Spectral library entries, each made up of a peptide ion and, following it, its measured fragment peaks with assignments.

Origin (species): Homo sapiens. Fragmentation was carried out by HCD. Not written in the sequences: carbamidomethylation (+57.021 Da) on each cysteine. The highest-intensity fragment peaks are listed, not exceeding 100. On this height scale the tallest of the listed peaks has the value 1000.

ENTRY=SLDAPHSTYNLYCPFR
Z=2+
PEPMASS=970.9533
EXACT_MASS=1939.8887
     mass INTENSITY annotation
=============================
  110.071       113    imm. H
  129.102        51
  130.064        44
  136.075        76    imm. Y
  154.596        32
  158.092        50    y_1-17
  159.091       150
  166.061        75
  173.128       242       a_2
  175.119       242       y_1
  199.107        40
  201.123       158       b_2
  207.123       166 internal-PH-28
  225.098        44 internal-HS
  235.118       521 internal-PH
  244.165        51
  253.096        43
  299.171        31
  306.155        31 internal-APH
  316.150       490       b_3
  322.151        31 internal-PHS
  322.187        32       y_2
  326.146        88 internal-HST
  338.183        48
  353.197        30
  354.767        30
  375.234       108
  386.660        32
  393.186        38 internal-APHS
  402.212        82    y_3-17
  403.095        31
  419.239       145       y_3
  425.202        33
  465.893        31
  484.239        30       b_5
  496.323        32
  513.349       100
  554.253        65
  562.241        53    y_4-17
  579.270       187       y_4
  593.301        70       a_6
  603.282        79    b_6-18
  621.296        88       b_6
  626.268        31
  690.317        48    b_7-18
  708.322        44
  710.088        31
  720.325        84 y_11-18^2
  729.336       175    y_11^2
  729.419        72
  734.320        95
  742.333       151       y_5
  751.333        44
  768.857       153 y_12-18^2
  769.345        34 y_12-17^2
  777.858       232    y_12^2
  804.370        49 y_13-18^2
  813.372        77    y_13^2
  841.861        43
  855.419       116       y_6
  861.879        52 y_14-18^2
  870.898        38    y_14^2
  873.484        31
  885.501        46
  903.446        59
  909.339        30
  926.962        32
  942.538       155
  953.463        30
  967.450       109
 1025.561       102
 1032.828        30
 1081.938        40
 1086.466        54
 1089.566        53
 1102.328        31
 1118.033        32
 1123.455        58
 1124.554        30
 1125.546        50
 1132.521       268       y_8
 1137.853        30
 1140.050        30
 1153.387        33
 1181.555        47   b_11-18
 1211.649       122
 1233.569       493       y_9
 1270.542        34
 1275.625        54
 1284.561        58
 1302.569        72
 1320.600      1000      y_10
 1361.669        32
 1362.606        51
 1457.661       362      y_11
 1536.957        41
 1554.713       490      y_12
 1740.724        52
 1887.854        35
 1921.432        46
ID confidence: 99%

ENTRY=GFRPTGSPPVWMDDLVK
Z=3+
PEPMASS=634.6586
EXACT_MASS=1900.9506
     mass INTENSITY annotation
=============================
  120.081       110    imm. F
  126.055        19
  129.103        65    y_1-18
  130.065        32
  130.086        68    y_1-17
  132.081        56
  136.076        26
  147.113       121       y_1
  159.092       330    imm. W
  169.134        81 internal-PV-28
  170.060        58
  171.113        31 internal-PT-28
  177.102        37       a_2
  185.165        23
  195.113        21 internal-PP
  197.129        51 internal-PV
  199.108        31 internal-PT
  201.123        23 internal-DL-28
  212.139        22
  229.118        24 internal-DL
  244.166        72
  246.181        89       y_2
  266.186        40
  286.156        25  y_5-18^2
  290.133        40
  294.181        65 internal-PPV
  328.188        21 internal-DLV
  328.679        19
  329.669        21
  338.184        20
  343.174        97  b_7-18^2
  344.144        74 internal-DDL
  352.180        75     b_7^2
  359.265        85       y_3
  361.198       124       b_3
  362.102       107 internal-MDD
  377.704        45
  378.201        33
  383.208        42 internal-PVW
  386.709        58
  391.701       165  b_8-18^2
  400.706       415     b_8^2
  433.152        26 internal-WMD
  435.236        57
  440.226        55  b_9-18^2
  443.214        45 internal-DDLV
  445.210       116  y_7-17^2
  447.189        41
  449.233       340     b_9^2
  453.723        27     y_7^2
  474.292       100       y_4
  475.187        72 internal-MDDL
  480.262        24 internal-PPVW
  481.255        21
  484.769        38
  498.767        78    b_10^2
  531.155        37
  546.261        23
  548.181        76 internal-WMDD
  551.784        69     y_9^2
  559.296        22       b_5
  574.253        39
  588.326        20       a_6
  589.320       206       y_5
  591.807        54    b_11^2
  600.310       321    y_10^2
  605.329        24
  616.326        75       b_6
  629.282        43
  653.340        25
  657.344        46
  658.339        22
  659.365        22
  661.264        48
  673.341        63
  675.357       356       a_7
  685.342       577    b_7-18
  703.352      1000       b_7
  713.377        38
  720.360       340       y_6
  726.320        34
  732.340        22
  744.300        46 internal-PVWMDD
  757.402        23
  760.333        61
  770.394        21
  782.396        38    b_8-18
  800.404        63       b_8
  841.355        58
  857.378        36
  899.438        35
  906.439       692       y_7
  954.440        38
  956.442        30
  968.531       229      a_10
  996.526       290      b_10
 1005.508       162       y_8
 1053.525        25
 1102.561       342       y_9
 1199.620        21      y_10
ID confidence: 99%